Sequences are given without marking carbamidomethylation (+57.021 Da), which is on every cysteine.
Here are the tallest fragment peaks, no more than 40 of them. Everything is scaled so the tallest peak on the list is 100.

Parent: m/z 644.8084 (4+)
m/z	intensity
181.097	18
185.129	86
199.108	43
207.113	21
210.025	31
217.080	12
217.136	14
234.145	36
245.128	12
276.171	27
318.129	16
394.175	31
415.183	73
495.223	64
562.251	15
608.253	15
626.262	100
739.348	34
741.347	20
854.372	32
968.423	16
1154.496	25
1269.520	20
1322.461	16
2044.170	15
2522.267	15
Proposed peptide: none found

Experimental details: The study covers Leishmania tarentolae and Trypanosoma cruzi cruzi. MS/MS acquired on Q Exactive.